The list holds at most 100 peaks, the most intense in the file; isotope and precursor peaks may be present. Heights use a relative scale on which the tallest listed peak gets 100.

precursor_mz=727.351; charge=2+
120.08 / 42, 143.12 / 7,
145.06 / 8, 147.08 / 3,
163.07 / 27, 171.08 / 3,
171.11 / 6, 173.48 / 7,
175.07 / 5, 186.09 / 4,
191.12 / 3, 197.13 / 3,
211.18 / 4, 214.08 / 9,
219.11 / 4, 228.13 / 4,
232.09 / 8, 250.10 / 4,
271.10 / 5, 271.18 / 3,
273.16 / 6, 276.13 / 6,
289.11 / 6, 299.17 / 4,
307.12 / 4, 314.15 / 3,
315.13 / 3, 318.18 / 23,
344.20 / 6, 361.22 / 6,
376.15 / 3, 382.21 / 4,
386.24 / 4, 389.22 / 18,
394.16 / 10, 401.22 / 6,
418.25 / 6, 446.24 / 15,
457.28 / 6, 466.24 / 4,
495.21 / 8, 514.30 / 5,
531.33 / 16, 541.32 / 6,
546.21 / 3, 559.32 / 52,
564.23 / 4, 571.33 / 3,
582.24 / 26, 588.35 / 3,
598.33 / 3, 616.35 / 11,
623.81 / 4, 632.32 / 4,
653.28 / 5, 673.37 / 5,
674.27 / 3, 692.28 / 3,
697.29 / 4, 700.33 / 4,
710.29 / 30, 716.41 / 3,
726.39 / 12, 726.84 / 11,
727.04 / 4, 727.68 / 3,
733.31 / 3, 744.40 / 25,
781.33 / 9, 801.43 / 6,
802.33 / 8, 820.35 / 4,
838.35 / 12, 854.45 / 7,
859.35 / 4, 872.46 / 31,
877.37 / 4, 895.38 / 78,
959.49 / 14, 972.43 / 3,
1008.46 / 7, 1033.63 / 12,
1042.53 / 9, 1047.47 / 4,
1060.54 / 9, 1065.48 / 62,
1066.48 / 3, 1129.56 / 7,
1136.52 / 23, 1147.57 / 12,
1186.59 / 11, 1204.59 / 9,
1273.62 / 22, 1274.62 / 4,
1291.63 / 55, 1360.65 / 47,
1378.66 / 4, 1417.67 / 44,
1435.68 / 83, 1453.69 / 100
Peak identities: 1453.69 is precursor | 895.38 is y(12) | 1065.48 is y(14) | 1291.63 is b(16) | 559.32 is b(6) | 1360.65 is b(17)-H2O | 120.08 is immonium F | 872.46 is b(11) | 710.29 is y(9) | 163.07 is y(2) | 582.24 is y(7) | 744.40 is b(9) | 318.18 is b(3) | 1136.52 is y(15) | 1273.62 is b(16)-H2O | 389.22 is b(4) | 531.33 is a(6) | 446.24 is b(5) | 959.49 is b(12) | 1147.57 is b(14) | 838.35 is y(11) | 616.35 is b(7) | 1186.59 is b(15)-H2O | 394.16 is y(5) | 1204.59 is b(15) | 781.33 is y(10) | 1060.54 is b(13) | 1042.53 is b(13)-H2O | 145.06 is y(2)-H2O | 495.21 is y(6) | 232.09 is y(3)-H2O | 143.12 is a(2) | 1129.56 is b(14)-H2O | 854.45 is b(11)-H2O | 1008.46 is y(13) | 276.13 is internal FAG | 171.11 is b(2) | 541.32 is b(6)-H2O | 289.11 is y(4)-H2O | 361.22 is a(4) | 418.25 is a(5) | 801.43 is b(10) | 673.37 is b(8) | 653.28 is y(8) | 175.07 is internal SS | 219.11 is internal FA | 228.13 is internal GLG | 250.10 is y(3) | 1274.62 is b(16)-H2O M+1 | 299.17 is internal AGLG | 877.37 is y(12)-H2O | 1378.66 is b(17) | 820.35 is y(11)-H2O | 186.09 is internal GGA | 1047.47 is y(14)-H2O | 307.12 is y(4) | 564.23 is y(7)-H2O | 1066.48 is y(14) M+1 | 191.12 is internal FA-CO | 588.35 is a(7) | 716.41 is a(9) | 692.28 is y(9)-H2O | 376.15 is y(5)-H2O | 598.33 is b(7)-H2O | 147.08 is internal SS-CO
Top candidate: GLFAGLGGAGASTSGSSG (very strong)
Bonds covered: 16 of 17
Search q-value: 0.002
Protein: Melanoma-associated antigen D2 (MAGED2, Q9UNF1)
Precursor neutral mass: 1452.687 Da

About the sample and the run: The sample analysed here came from Homo sapiens. Take into account that no protease digestion was applied to these peptides. Analysis was carried out on Orbitrap Fusion.